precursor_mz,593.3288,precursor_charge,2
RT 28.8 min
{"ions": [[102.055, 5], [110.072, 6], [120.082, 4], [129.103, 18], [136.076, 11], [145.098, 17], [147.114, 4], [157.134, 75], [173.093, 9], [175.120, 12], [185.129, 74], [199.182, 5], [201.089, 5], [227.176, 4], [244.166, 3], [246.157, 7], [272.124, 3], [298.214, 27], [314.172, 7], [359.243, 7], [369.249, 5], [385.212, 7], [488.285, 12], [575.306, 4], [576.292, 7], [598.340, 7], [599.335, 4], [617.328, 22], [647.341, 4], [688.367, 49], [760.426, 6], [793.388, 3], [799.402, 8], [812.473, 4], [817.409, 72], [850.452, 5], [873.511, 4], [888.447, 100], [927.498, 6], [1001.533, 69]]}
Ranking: {"AILAEAEEIAR": 0.99}
Mods: none | Molecular formula: C51H88N14O18 | Mass error: +2.5 ppm | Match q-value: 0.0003
Labelled peaks:
888.447,y8+
157.134,a2+
185.129,b2+
817.409,y7+
1001.533,y9+
688.367,y6+
298.214,b3+
617.328,y5+
488.285,y4+
175.120,y1+
173.093,internal AE-CO
799.402,y7-H2O+
314.172,internal LAE
359.243,y3+
246.157,y2+
385.212,internal LAEA
201.089,internal AE
369.249,b4+
199.182,internal IL-CO
102.055,E immonium
227.176,internal IL
272.124,internal AEA

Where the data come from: Sample details: material: cells; genotype: wild type; treatment: electron donor: methanol; dose: 20 mM; medium: sulfate basal medium with cobalt and vitamin B12; time: mid-exponential phase. Proteolytic enzyme: trypsin. Peptides were fragmented with HCD and the spectra were recorded on Orbitrap Exploris 480.